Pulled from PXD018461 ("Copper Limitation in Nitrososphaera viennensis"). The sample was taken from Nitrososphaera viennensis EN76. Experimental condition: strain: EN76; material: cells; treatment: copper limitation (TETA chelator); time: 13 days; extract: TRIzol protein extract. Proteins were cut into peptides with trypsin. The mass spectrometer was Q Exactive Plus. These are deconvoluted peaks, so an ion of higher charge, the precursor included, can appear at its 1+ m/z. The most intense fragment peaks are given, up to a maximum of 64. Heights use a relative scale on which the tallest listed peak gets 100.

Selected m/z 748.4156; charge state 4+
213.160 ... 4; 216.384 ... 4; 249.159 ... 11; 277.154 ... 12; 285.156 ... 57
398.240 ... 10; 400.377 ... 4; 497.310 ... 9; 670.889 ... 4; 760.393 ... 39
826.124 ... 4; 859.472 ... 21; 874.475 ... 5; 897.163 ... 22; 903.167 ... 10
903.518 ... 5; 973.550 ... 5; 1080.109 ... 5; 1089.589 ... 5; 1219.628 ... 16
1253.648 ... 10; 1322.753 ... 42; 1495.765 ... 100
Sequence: GQVIVLGATNRPESLDPALRRPGRFDR
Estimated probability: 60%
Observed mass: 2989.633 Da
Fragment ions: 670.889 is y11(2+), 285.156 is b3, 398.240 is b4, 497.310 is b5, 874.475 is b17(2+), 1322.753 is y11-H2O